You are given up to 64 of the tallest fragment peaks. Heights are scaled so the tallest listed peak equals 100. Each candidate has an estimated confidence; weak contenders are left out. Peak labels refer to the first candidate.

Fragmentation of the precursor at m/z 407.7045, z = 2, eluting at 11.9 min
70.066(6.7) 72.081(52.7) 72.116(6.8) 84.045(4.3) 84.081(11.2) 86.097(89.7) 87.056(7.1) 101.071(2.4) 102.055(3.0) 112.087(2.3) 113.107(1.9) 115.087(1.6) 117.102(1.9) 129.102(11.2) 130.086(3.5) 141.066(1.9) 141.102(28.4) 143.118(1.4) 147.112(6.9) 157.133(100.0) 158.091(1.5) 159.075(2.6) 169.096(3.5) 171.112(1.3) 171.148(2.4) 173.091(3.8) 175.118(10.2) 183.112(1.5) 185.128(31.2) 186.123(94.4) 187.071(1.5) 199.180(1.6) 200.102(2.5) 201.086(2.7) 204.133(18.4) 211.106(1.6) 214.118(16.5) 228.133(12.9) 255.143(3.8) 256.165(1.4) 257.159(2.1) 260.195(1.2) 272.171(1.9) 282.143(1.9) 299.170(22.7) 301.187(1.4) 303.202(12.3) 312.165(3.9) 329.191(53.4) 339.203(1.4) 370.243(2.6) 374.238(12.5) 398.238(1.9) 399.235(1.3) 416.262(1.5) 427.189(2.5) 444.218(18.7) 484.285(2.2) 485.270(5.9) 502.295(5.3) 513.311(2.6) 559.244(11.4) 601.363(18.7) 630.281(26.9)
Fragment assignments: 175.12 y1 +R, 272.17 y2 +P, 329.19 y3 +G, 444.22 y4 +D, 559.24 y5 +D, 630.28 y6 +A, 185.13 b2 +AL, 256.17 b3 +A, 158.09 y1-17, 255.14 y2-17, 312.17 y3-17, 427.19 y4-17, 157.13 a2, 159.08 int AD-28, 187.07 int AD, 70.07 imm(P), 86.10 imm(L/I), 112.09 imm(R-17)
Proposed peptide: ALADDGPR
Posterior probability: 0.99
Mods: none
Calculated mass: 813.3981 Da
Matched intensity: 48%
Species: Nitrospira moscoviensis
Neutral mass: 813.394 Da
Residues whose order the peaks leave open: A1-L2

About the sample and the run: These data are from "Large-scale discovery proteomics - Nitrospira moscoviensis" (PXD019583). Organism: Nitrospira moscoviensis. Sample conditions: run type: fraction series; strain: M-1; genome: NZ_CP011801.1; material: cells; medium: NOB mineral salts medium with nitrite; setting: membrane bioreactor, steady state; extract: soluble protein fraction, high pH reversed-phase fractionated; fraction: high pH fraction 1. Digestion enzyme: trypsin. Measurements were performed with Q Exactive as the instrument.